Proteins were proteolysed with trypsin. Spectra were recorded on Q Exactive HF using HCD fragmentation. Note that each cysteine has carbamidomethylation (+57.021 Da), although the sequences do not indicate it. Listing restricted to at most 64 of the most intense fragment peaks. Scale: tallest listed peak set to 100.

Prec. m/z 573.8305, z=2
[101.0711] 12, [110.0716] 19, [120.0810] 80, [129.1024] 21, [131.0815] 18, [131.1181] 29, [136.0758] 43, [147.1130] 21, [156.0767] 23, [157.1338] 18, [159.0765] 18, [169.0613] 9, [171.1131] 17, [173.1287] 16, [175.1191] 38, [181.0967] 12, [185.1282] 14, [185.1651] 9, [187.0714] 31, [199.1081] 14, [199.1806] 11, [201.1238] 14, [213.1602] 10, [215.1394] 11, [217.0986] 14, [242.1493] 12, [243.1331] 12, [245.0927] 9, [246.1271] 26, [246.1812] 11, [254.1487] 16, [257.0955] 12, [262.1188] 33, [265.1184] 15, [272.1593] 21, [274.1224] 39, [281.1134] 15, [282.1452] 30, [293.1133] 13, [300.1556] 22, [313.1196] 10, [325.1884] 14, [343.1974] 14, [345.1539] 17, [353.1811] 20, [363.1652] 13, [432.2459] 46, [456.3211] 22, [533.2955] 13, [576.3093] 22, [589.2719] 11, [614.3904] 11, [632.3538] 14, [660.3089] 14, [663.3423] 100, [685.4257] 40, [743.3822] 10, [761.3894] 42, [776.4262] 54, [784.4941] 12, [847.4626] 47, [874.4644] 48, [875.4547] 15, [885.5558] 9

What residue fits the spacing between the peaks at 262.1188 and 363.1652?
The match is threonine (T): gap 101.0464, residue mass 101.0477.

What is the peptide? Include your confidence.
- FNTVAASPIVK: 99%

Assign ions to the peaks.
y1 (147.1130), y2 (246.1812), y4 (456.3211), y6 (614.3904), y7 (685.4257), y8 (784.4941), b2 (262.1188), b3 (363.1652), y1-H2O (129.1024), b2-NH3 (245.0927), b3-H2O (345.1539), imm F (120.0810)

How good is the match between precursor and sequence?
Theoretical m/z 573.8295; mass error +1.7 ppm.